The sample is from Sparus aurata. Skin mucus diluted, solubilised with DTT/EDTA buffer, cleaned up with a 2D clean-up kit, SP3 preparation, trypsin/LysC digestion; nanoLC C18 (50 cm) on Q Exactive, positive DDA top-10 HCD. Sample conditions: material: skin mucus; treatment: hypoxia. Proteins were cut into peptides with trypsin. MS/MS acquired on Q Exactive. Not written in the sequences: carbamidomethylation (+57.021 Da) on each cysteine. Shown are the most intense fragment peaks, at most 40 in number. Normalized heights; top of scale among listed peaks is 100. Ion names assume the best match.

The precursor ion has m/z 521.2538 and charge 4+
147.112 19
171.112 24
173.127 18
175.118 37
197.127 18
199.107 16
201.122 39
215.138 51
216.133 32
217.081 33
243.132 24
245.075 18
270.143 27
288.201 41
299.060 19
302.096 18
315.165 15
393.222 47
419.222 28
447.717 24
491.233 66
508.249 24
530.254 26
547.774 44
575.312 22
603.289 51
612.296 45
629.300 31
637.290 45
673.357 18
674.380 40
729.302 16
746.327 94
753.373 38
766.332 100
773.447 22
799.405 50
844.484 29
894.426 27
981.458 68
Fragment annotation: {"y1": 175.118, "y3": 393.222, "y4": 508.249, "y5": 637.290, "y6": 766.332, "y7": 894.426, "y7^2+": 447.717, "y8": 981.458, "y8^2+": 491.233, "y9^2+": 547.774, "y10^2+": 612.296, "b3": 315.165, "b5": 530.254, "b7": 746.327, "y10-H2O^2+": 603.289, "b7-NH3": 729.302, "int. IS-CO": 173.127, "int. IS": 201.122, "int. IE-CO": 215.138, "int. SK": 216.133, "int. ES": 217.081, "int. IE": 243.132, "int. ED": 245.075}
Likeliest peptide: KGESQTDIEISKEEDFAR
Estimated confidence: near certain
PTMs: none | Mass error: -2.5 ppm | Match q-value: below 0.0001 | Protein: T-complex protein 1 subunit gamma (CCT3, A0A671URF2) | Residues: 248-265
Probably mixed in: TPAVVTADLR (2+, m/z 521.80): b2 199.107, b3 270.143, y2 288.201, y5 575.312, y6 674.380, y7 773.447, y8 844.484